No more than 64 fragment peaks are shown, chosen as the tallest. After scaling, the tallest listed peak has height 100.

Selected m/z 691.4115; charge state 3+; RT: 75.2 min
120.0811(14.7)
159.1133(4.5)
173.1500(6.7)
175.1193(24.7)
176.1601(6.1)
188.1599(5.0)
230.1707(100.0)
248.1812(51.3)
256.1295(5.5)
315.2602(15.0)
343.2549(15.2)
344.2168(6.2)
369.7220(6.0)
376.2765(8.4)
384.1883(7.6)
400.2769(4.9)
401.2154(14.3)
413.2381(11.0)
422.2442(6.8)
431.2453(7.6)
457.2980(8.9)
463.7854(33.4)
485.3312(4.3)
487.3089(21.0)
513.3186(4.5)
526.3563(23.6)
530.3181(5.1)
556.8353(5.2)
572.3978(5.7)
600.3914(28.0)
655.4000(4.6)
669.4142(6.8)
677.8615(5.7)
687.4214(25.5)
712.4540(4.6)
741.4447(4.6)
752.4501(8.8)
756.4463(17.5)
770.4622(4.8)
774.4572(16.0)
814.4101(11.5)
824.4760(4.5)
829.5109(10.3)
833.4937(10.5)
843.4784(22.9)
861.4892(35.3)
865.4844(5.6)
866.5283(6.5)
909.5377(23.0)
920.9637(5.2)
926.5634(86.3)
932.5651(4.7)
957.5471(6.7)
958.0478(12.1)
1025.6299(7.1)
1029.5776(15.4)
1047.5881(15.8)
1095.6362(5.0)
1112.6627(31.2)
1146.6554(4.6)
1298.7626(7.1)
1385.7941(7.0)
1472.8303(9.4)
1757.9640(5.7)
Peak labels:
175.1193  y_1
230.1707  intact tag
315.2602  a_1
343.2549  b_1
384.1883  y_3-NH3
400.2769  b_2
401.2154  y_3
463.7854  y_6 2+
487.3089  b_3
513.3186  y_7 2+
526.3563  internal PAK[+229.1629]
556.8353  y_8 2+
572.3978  a_4
600.3914  b_4
655.4000  internal AK[+229.1629]PE
669.4142  b_5-H2O
687.4214  b_5
741.4447  y_4-NH3
752.4501  internal PAK[+229.1629]PE
756.4463  b_6-H2O
774.4572  b_6
829.5109  y_5
833.4937  a_7
843.4784  b_7-H2O
861.4892  b_7
865.4844  y_15 2+
909.5377  y_6-NH3
926.5634  y_6
1025.6299  y_7
1029.5776  b_9-H2O
1047.5881  b_9
1095.6362  y_8-NH3
1112.6627  y_8
1146.6554  b_10
1298.7626  y_10
1385.7941  y_11
1472.8303  y_12
Putative IDs:
* [+229.1629]-IGSLSSSVSVPAK[+229.1629]PER | 99%
Calculated monoisotopic mass: 2071.2043 Da | Precursor error: +4.0 ppm | Intensity explained: 75% | Bond coverage: 13 of 15 | Neutral mass: 2071.213 Da | Stretches of unproven order: A12-K13, P14-E15

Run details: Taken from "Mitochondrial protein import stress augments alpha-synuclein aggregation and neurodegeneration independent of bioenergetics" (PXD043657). Organism(s): Mus musculus. Conditions of this sample: material: spinal cord, Triton X-100 insoluble fraction; extract: 0.5% Triton X-100 insoluble fraction. Proteolysis: trypsin. The instrument used was Orbitrap Fusion Lumos.